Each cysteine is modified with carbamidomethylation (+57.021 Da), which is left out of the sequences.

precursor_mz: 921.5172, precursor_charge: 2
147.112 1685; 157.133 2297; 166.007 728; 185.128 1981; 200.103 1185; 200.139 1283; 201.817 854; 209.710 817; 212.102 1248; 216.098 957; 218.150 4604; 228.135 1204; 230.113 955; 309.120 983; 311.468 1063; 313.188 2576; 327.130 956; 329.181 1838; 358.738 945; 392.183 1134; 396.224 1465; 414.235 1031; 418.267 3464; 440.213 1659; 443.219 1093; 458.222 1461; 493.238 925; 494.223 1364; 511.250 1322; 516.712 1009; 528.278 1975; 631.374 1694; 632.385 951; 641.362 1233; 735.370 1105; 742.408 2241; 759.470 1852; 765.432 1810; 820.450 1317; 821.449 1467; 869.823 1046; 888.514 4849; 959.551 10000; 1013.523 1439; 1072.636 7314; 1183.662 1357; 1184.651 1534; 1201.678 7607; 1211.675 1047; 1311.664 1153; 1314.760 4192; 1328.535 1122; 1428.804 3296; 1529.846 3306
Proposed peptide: LAQTNLEIAEKNVSIAK - 0.99
Modified residues: none
Monoisotopic mass: 1841.0258 Da
Mass error: -3.2 ppm
Bonds covered: 13 of 16
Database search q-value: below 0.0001
Protein: Outer membrane efflux protein (Fjoh_1671, A5FJB2)
Residues: 263-279
Precursor neutral mass: 1841.020 Da
Explained peaks:
y_1	147.11
a_2	157.13
b_2	185.13
internal AQ	200.10
y_2-H2O	200.14
internal QT-H2O	212.10
internal TN	216.10
y_2	218.15
internal NL	228.14
internal QT	230.11
b_3	313.19
internal TNL	329.18
b_4-H2O	396.22
b_4	414.24
y_4	418.27
internal TNLE	458.22
b_5-NH3	511.25
b_5	528.28
y_6	631.37
b_6	641.36
y_7	759.47
y_14 2+	765.43
y_15-H2O 2+	820.45
y_8	888.51
y_9	959.55
y_10	1072.64
y_11-H2O	1183.66
y_11-NH3	1184.65
y_11	1201.68
b_11	1211.68
y_12	1314.76
y_13	1428.80
y_14	1529.85

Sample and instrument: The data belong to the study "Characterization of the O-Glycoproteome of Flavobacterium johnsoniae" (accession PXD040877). Species of origin: Flavobacterium johnsoniae UW101. Recorded for this sample: strain: UW101; extract: SDS-PAGE gel bands, trypsin digest. Peptides were produced with trypsin as the protease. The measurements were made on Orbitrap Fusion Lumos.